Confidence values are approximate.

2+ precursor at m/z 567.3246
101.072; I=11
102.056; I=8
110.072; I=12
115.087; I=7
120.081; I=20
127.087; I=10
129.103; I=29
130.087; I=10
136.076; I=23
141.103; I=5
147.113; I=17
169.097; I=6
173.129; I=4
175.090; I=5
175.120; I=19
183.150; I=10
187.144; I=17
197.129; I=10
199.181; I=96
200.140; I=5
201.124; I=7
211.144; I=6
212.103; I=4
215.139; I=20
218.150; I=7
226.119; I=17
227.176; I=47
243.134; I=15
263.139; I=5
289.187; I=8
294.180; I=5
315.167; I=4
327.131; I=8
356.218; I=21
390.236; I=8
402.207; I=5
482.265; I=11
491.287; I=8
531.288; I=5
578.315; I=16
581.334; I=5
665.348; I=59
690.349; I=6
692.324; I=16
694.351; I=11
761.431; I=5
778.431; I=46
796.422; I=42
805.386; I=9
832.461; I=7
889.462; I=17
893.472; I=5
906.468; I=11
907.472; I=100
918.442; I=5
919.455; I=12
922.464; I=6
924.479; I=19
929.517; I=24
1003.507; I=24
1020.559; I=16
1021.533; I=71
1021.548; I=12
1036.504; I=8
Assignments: 102.06: immonium E, 129.10: y1-H2O, 130.09: y1-NH3, 147.11: y1, 199.18: a2, 200.14: y2-H2O, 201.12: y2-NH3, 215.14: int LE-CO, 218.15: y2, 227.18: b2, 243.13: int LE, 289.19: y3, 356.22: b3, 390.24: y4, 491.29: y5, 578.32: y6, 665.35: y7, 778.43: y8, 889.46: y9-H2O, 907.47: y9, 1020.56: y10
Best candidate: ILEISSTTAAK
ID confidence: 99%
Mods: none; Mass error: +0.6 ppm; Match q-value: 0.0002; Protein match: Armadillo/beta-catenin-like repeat (Tb10.61.2450, Q388H0); Residues: 792-802

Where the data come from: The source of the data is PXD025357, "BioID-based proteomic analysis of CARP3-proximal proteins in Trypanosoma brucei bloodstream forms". Biological source: Trypanosoma brucei. Experimental condition: material: cells; time: bloodstream form. Cleavage enzyme: trypsin. Acquired on Q Exactive. Fragment peaks have been charge-reduced to 1+ wherever their charge could be determined.